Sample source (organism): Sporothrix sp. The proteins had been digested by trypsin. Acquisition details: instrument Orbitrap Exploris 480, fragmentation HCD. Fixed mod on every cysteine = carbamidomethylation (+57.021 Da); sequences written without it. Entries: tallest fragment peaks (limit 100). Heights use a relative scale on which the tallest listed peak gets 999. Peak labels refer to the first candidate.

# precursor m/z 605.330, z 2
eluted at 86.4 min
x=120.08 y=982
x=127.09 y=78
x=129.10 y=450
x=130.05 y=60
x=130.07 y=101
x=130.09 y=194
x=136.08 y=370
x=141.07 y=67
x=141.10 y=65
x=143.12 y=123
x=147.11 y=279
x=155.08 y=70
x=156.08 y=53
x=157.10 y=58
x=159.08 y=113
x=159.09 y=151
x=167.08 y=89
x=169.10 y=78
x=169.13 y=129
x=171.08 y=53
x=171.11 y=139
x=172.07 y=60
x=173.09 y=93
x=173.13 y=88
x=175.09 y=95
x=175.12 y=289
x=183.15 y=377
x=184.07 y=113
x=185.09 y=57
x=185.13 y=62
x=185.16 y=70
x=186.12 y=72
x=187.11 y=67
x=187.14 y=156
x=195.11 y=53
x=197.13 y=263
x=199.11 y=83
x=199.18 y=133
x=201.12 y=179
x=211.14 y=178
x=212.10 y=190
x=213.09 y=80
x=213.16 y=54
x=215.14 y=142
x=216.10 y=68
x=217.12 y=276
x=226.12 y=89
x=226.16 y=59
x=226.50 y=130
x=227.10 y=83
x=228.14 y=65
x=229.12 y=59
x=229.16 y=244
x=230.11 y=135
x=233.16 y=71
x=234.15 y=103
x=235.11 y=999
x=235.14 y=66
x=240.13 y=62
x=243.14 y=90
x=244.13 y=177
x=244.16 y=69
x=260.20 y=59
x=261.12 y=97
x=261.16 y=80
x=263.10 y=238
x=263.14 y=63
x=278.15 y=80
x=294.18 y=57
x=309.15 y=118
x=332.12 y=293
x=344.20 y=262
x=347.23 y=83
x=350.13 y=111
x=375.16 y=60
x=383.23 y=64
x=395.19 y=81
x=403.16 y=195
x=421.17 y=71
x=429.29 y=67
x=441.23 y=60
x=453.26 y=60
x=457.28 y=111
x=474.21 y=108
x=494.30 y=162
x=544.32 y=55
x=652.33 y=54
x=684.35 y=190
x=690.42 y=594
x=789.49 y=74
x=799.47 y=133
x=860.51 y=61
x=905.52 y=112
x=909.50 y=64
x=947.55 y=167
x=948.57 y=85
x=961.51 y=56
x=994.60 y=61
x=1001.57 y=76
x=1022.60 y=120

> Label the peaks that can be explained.
147.11 y1 +K; 234.15 y2 +S; 347.23 y3 +L; 494.30 y4 +F; 690.42 y6 +PV; 789.49 y7 +V; 860.51 y8 +A; 947.55 y9 +S; 263.10 b2 +DF; 350.13 b3 +S; 421.17 b4 +A; 129.10 y1-H2O; 130.09 y1-NH3; 217.12 y2-NH3; 332.12 b3-H2O; 403.16 b4-H2O; 235.11 a2; 344.20 PVF internal; 457.28 PVFL internal; 120.08 F immonium

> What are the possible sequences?
DFSAVPVFLSK - very strong, 99%

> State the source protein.
Trehalose-6-phosphate synthase (TPS1, A0ABP0B3X5, Sporothrix eucalyptigena), residues 85 to 95; it is shared, with other genes numbering 1.

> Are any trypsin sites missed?
None were missed.